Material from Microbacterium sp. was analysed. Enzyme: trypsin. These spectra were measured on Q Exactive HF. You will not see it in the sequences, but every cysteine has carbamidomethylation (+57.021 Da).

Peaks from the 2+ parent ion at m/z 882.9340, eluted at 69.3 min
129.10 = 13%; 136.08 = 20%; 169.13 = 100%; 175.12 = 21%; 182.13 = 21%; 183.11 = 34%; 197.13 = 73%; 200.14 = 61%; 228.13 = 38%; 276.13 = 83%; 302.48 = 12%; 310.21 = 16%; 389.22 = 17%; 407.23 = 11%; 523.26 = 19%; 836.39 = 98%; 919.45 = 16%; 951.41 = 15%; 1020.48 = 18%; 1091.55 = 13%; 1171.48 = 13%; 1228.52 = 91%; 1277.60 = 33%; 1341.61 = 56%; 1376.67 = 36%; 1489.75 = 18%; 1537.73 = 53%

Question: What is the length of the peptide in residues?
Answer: 16 amino acid residues.

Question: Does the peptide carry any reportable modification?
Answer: None to report.

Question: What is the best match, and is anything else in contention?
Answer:
#1 QVPVLGGYDPTDYGQR - 99%

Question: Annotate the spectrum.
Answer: 169.13 VP-CO internal | 836.39 y7 | 1228.52 y11 | 197.13 VP internal | 200.14 a2 | 1341.61 y12 | 1537.73 y14 | 228.13 b2 | 175.12 y1 | 136.08 imm. Y | 523.26 y4 | 310.21 PVL internal | 951.41 y8 | 1171.48 y10 | 407.23 b4-NH3
Apparently also in the isolation window: FQIVDAATGEVVDSSAR (2+), giving 276.13 b2 | 389.22 b3 | 919.45 y9 | 1277.60 y13 | 1376.67 y14 | 1489.75 y15